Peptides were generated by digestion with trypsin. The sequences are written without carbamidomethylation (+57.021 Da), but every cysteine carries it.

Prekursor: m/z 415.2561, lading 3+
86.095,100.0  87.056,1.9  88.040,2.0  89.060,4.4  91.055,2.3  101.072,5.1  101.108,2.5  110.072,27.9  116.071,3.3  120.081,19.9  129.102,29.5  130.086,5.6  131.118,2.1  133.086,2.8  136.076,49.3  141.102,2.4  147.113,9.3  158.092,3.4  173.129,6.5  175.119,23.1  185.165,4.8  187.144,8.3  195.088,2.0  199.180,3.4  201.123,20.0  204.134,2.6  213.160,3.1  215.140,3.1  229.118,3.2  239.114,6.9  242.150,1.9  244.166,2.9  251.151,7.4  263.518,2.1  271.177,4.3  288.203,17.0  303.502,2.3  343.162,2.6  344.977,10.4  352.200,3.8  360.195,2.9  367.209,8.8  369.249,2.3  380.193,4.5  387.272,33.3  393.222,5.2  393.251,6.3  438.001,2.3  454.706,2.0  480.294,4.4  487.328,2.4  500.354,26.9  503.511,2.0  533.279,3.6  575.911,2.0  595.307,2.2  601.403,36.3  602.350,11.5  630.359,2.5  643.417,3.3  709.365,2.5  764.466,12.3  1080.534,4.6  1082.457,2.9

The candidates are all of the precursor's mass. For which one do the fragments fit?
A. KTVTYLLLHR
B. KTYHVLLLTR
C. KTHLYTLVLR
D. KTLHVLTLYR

Which one? C, KTHLYTLVLR. b and y ion matches: 1 for A, 1 for B, 8 for C and 3 for D.

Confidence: 0.99
Ions assigned:
86.095  Imm-L/I
101.108  a1+
110.072  Imm-H
136.076  Imm-Y
158.092  y1-NH3+
175.119  y1+
185.165  int. LV-CO
187.144  int. TL-CO
213.160  int. LV
215.140  int. TL
239.114  int. TH
251.151  int. HL
271.177  y2-NH3+
288.203  y2+
352.200  int. THL
367.209  b3+
387.272  y3+
480.294  b4+
500.354  y4+
601.403  y5+
764.466  y6+